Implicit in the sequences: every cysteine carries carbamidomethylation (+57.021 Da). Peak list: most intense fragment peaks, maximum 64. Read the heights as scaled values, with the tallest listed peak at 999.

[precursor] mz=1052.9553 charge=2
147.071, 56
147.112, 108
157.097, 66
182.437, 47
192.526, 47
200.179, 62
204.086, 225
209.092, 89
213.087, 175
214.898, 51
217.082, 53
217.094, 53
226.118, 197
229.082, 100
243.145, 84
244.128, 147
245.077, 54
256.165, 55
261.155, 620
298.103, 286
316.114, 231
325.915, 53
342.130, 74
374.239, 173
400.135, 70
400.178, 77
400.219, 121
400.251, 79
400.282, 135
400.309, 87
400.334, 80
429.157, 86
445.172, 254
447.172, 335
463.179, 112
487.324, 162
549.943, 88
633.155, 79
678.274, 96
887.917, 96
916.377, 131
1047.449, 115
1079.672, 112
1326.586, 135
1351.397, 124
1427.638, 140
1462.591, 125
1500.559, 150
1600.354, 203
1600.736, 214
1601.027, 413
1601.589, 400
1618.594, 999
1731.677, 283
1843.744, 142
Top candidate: [Acetyl]-ADSFNTTHNNDDEDLINK
Estimated probability: 0.99
Modifications: acetylation on the N-terminus | Chemical formula: C86H129N25O37 | Error: -1.0 ppm | Explained intensity: 48% | Bonds covered: 10 of 17 | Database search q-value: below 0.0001 | Protein: Putative rhoptry associated membrane antigen (A0A3Q0KHA7)
Ion assignments:
147.112	y_1
261.155	y_2
374.239	y_3
487.324	y_4
1326.586	y_11
1427.638	y_12
229.082	b_2
316.114	b_3
463.179	b_4
678.274	b_6
916.377	b_8
1618.594	b_14
1731.677	b_15
243.145	y_2-H2O
244.128	y_2-NH3
298.103	b_3-H2O
445.172	b_4-H2O
217.082	internal DE-CO
245.077	internal DE

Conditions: Sample organism: Schistosoma mansoni. Conditions of this sample: material: esophageal fragment of adult worm; time: adult, 45 days after mouse infection. Digestion of the proteins employed trypsin. MS used: Q Exactive HF.